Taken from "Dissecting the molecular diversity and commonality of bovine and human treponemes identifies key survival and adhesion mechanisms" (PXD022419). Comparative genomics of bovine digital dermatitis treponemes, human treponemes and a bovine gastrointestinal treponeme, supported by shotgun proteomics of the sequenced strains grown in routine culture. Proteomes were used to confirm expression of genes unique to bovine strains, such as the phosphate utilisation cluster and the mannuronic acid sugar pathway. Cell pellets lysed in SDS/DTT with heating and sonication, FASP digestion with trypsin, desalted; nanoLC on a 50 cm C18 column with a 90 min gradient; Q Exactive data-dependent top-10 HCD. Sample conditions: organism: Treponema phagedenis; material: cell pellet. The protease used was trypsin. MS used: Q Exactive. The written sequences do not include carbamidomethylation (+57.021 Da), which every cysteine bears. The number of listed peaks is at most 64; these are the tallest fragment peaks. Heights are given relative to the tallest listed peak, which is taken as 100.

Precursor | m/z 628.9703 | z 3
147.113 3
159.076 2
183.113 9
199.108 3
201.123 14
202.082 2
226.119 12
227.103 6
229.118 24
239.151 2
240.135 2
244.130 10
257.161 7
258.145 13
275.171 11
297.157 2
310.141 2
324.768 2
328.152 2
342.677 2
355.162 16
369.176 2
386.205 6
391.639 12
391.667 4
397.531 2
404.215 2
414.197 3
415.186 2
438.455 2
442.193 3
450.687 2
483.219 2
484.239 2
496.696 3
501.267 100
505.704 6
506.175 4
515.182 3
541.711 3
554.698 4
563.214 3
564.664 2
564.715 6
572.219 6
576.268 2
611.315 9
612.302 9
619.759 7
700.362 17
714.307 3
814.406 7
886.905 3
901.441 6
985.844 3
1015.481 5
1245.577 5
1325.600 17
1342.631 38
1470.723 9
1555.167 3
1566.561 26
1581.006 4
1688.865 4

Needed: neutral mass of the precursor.
The neutral mass is 1883.889 Da, from (m/z − 1.00728) × 3.

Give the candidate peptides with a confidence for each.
{"IDADKPTENSNAQPEQK": "99%"}

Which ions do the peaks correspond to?
147.113 → y(1)
275.171 → y(2)
404.215 → y(3)
501.267 → y(4)
700.362 → y(6)
814.406 → y(7)
901.441 → y(8)
1015.481 → y(9)
1245.577 → y(11)
1342.631 → y(12)
1470.723 → y(13)
229.118 → b(2)
415.186 → b(4)
257.161 → y(2)-H2O
258.145 → y(2)-NH3
386.205 → y(3)-H2O
484.239 → y(4)-NH3
611.315 → y(5)-H2O
612.302 → y(5)-NH3
1325.600 → y(12)-NH3
201.123 → a(2)
199.108 → internal PT
202.082 → internal NS
226.119 → internal QP
227.103 → internal PE
244.130 → internal DK
297.157 → internal AQP
310.141 → internal PTE-H2O
328.152 → internal PTE
355.162 → internal QPE
442.193 → internal PTEN
483.219 → internal QPEQ

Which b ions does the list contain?
b2 and b4.